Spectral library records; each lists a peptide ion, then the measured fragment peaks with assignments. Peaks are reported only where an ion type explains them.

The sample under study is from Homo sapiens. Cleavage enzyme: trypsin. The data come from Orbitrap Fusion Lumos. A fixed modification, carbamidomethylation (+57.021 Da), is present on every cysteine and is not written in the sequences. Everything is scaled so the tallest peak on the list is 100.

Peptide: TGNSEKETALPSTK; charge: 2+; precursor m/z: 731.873
129.103	32	y1-18
130.087	9	y1-17
147.114	9	y1
159.077	10	b2
248.161	25	y2
335.194	13	y3
432.248	100	y4
717.422	18	y7
918.418	16	b9
1031.501	37	b10
Confidence: 99%

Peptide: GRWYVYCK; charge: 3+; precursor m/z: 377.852
129.103	25	y1-18
130.087	12	y1-17
133.044	11	C(cam) immonium
136.077	100	Y immonium
147.114	24	y1
159.093	16	W immonium
192.097	4	b3-17(2+)
196.120	3	b2-18
197.105	50	b2-17
214.131	54	b2
235.146	10	internal YV-28
263.141	5	internal YV
289.135	12	y2-18
290.120	13	y2-17
296.108	10	internal YC-28
307.146	85	y2
324.104	27	internal YC
372.217	14	a3
383.187	4	b3-17
400.212	30	b3
423.172	4	internal VYC
470.210	62	y3
535.281	76	a4
563.276	67	b4
569.279	15	y4
634.349	8	a5
662.346	3	b5
Confidence: 99%

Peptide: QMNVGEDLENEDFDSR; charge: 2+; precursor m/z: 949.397
232.110	13	a2
242.096	11	b2-18
243.081	18	b2-17
260.107	27	b2
262.152	86	y2
356.142	14	b3-18
357.124	62	b3-17
374.152	34	b3
456.196	21	b4-17
513.221	12	b5-17
524.250	28	y4
639.271	19	y5
882.366	31	y7
940.391	24	p-18(2+)
1011.407	35	y8
1124.485	44	y9
1239.527	40	y10
1368.565	15	y11
1408.553	11	y12-17
1425.583	100	y12
1524.649	36	y13
1638.695	20	y14
Confidence: 99%